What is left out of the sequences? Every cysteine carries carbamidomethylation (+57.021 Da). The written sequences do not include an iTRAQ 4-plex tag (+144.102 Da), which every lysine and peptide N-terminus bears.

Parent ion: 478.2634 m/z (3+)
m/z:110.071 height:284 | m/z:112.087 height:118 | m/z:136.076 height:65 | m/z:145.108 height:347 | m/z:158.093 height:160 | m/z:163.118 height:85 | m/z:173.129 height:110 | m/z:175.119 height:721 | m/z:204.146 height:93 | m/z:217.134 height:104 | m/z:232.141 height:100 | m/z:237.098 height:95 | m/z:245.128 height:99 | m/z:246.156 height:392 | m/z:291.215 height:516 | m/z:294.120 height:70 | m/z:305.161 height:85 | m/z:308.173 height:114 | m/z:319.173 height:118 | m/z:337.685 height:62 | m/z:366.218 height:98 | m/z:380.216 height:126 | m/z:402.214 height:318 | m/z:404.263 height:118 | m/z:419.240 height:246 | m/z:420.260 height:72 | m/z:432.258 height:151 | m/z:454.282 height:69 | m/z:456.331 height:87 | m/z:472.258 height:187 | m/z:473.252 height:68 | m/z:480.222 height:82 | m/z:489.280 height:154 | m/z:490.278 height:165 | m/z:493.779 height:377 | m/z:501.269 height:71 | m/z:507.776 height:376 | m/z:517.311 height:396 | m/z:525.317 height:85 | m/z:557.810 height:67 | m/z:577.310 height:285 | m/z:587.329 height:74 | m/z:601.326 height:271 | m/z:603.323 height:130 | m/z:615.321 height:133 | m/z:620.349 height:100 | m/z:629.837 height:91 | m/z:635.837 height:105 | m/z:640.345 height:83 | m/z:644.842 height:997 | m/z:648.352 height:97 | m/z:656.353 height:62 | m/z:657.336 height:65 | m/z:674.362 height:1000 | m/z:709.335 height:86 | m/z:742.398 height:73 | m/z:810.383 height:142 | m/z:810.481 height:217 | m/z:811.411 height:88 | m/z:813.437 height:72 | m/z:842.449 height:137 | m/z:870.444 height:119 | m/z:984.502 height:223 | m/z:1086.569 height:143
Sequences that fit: {"SSLGNRPSAPFR": 0.99}
Chemical formula: C59[13C]3H101N20[15N]O18
Theoretical neutral mass: 1431.7704 Da
Bond coverage: 10 of 11
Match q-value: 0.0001
Taxon: Mus musculus
Peptide ends: one end was not made by the enzyme
Order taken from the database: P10-F11
Explained peaks: [(112.087, "imm(R-NH3)"), (145.108, "intact tag"), (158.093, "y1-NH3"), (175.119, "y1"), (204.146, "a1"), (217.134, "PF-CO internal"), (232.141, "b1"), (245.128, "PF internal"), (305.161, "y2-NH3"), (319.173, "b2"), (337.685, "y6++"), (380.216, "b6++"), (402.214, "y3-NH3"), (404.263, "a3"), (419.240, "y3"), (432.258, "b3"), (472.258, "b8++"), (473.252, "y4-NH3"), (489.280, "b4"), (490.278, "y4"), (501.269, "y9++"), (507.776, "b9++"), (557.810, "y10++"), (577.310, "y5"), (601.326, "y11++"), (603.323, "b5"), (629.837, "b11++"), (656.353, "y6-H2O"), (657.336, "y6-NH3"), (674.362, "y6"), (742.398, "b6-NH3"), (813.437, "y7-NH3"), (984.502, "y9-NH3")]

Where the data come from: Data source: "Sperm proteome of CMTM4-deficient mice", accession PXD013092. Source species: Mus musculus. Conditions of this sample: material: sperm; itraq mix: Cmtm4 knockout and wild type. Proteolysis was carried out with trypsin. Instrument = Q Exactive.